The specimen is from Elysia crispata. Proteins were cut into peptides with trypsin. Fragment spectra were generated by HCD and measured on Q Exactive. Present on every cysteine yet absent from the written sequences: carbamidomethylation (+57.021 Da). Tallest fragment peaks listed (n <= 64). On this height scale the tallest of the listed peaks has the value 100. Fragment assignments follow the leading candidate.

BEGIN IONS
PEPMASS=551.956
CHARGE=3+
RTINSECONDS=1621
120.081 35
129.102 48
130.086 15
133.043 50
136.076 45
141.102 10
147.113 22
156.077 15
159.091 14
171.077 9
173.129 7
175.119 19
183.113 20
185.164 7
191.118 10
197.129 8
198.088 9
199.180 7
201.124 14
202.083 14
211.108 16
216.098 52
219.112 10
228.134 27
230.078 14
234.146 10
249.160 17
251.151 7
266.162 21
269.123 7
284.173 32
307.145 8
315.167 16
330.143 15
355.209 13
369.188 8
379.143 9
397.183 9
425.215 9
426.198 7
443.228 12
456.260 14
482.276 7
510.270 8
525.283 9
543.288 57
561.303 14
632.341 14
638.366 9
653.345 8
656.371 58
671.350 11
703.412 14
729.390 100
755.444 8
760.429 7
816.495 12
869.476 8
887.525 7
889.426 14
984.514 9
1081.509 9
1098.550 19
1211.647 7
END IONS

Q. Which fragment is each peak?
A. 656.37 (y_6+), 543.29 (y_5+), 129.10 (y_1-H2O+), 284.17 (y_2+), 228.13 (b_2+), 147.11 (y_1+), 266.16 (y_2-H2O+), 1098.55 (y_10+), 315.17 (b_3+), 211.11 (b_2-NH3+), 130.09 (y_1-NH3+), 330.14 (NSQ internal), 456.26 (y_4+), 355.21 (y_3+), 443.23 (b_4+), 397.18 (STAH internal), 525.28 (y_5-H2O+), 638.37 (y_6-H2O+), 984.51 (y_9+), 425.22 (b_4-H2O+), 755.44 (y_7+), 869.48 (y_8+), 1211.65 (y_11+), 426.20 (b_4-NH3+)

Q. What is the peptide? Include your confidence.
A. INSQINDNVLSTAHK
How sure: almost certain

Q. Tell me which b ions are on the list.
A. b2, b3 and b4.

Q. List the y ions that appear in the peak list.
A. y1, y2, y3, y4, y5, y6, y7, y8, y9, y10 and y11.

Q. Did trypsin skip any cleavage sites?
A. None were missed.

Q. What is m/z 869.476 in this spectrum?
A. m/z 869.476 is due to y_8+, that is, the last 8 residues (NVLSTAHK), charge 1+.